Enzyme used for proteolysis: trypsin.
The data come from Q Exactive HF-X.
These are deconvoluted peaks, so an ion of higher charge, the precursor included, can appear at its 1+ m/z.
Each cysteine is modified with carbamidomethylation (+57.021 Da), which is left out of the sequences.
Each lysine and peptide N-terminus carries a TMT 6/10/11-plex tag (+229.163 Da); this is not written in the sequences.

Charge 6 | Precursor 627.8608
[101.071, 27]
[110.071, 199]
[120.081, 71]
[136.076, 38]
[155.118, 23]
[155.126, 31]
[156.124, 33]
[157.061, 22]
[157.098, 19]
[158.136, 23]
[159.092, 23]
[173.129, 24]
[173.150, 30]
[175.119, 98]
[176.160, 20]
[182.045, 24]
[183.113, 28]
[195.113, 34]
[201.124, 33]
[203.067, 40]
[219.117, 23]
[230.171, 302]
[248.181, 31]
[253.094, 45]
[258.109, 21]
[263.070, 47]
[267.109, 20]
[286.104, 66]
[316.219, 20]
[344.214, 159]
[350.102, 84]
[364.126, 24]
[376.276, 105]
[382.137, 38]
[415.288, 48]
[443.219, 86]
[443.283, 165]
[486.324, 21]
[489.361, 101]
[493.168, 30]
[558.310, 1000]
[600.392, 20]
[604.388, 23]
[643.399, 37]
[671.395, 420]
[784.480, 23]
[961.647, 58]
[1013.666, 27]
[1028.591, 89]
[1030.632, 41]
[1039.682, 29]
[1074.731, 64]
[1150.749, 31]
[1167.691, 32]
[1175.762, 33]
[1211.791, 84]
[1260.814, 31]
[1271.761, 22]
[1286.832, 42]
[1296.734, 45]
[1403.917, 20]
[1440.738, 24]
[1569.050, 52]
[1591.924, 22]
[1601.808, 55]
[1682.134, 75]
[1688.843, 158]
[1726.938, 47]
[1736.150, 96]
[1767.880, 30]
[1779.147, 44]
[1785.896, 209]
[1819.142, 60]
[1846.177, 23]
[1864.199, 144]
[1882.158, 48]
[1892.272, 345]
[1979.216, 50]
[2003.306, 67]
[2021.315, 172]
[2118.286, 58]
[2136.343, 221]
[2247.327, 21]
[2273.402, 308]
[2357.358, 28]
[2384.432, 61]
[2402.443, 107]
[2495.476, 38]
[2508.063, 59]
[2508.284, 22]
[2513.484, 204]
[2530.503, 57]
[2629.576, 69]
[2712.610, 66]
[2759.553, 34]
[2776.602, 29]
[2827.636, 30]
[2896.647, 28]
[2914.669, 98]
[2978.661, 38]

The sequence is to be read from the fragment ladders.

Precursor neutral mass is 3761.121 Da (m/z 627.8608, charge state 6+).

y ions in order from the C-terminus, measured from water plus a proton (19.018):
y1 376.276: +357.258 = K(+229.16)
y2 489.361: +113.085 = L/I
y3 604.388: +115.027 = D
y4 961.647: +357.259 = K(+229.16)
y5 1074.731: +113.084 = L/I
y6 1211.791: +137.060 = H
y7 1569.050: +357.259 = K(+229.16)
y8 1682.134: +113.084 = L/I
y10 1892.272: +210.138 = perhaps L/I + P (order unknown)
y11 2021.315: +129.043 = E
y12 2136.343: +115.028 = D
y13 2273.402: +137.059 = H
y14 2402.443: +129.041 = E
y15 2530.503: +128.060 = Q
y16 2629.576: +99.073 = V
y17 2776.602: +147.026 = M(+15.99)
y19 2978.661: +202.059 = perhaps A + M, or D + S (order unknown)
Mass difference, last y ion to MH+: 783.47 = an unassigned stretch

Take a proton (1.007) as the start and read the b series from the N-terminus:
b1 344.214: +343.207 = N with the terminal +229.16
b2 443.283: +99.069 = V
b3 558.310: +115.027 = D
b4 671.395: +113.085 = L/I
b5 784.480: +113.085 = L/I

These singly charged ions give only part of the sequence: NVDLL{202.059}M(+15.99)VQEHDE{210.138}LKHLKDLK. I and L are not distinguished.

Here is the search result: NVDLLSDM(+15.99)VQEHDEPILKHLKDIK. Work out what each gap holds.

202.059: SD, 202.059 by calculation
210.138: PI, 210.137 by calculation
The whole peptide comes to 3761.121 Da, against 3761.121 measured.

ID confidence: very high
Annotation:
376.276	y1
489.361	y2
604.388	y3
961.647	y4
1074.731	y5
1211.791	y6
1569.050	y7
1682.134	y8
1892.272	y10
2021.315	y11
2136.343	y12
2273.402	y13
2402.443	y14
2530.503	y15
2629.576	y16
2776.602	y17
2978.661	y19
344.214	b1
443.283	b2
558.310	b3
671.395	b4
784.480	b5
2003.306	y11-H2O
2384.432	y14-H2O
2513.484	y15-NH3
2712.610	y17-CH4SO
2827.636	y18-CH4SO
2914.669	y19-CH4SO
316.219	a1
415.288	a2
643.399	a4
173.129	int(LS-CO)
183.113	int(LS-H2O)
201.124	int(LS)
203.067	int(SD)
253.094	int(HD)
258.109	int(QE)
263.070	int(DM(+15.99))
267.109	int(EH)
350.102	int(SDM(+15.99))
364.126	int(EHD-H2O)
382.137	int(EHD)
101.071	immonium Q
110.071	immonium H
230.171	cleaved tag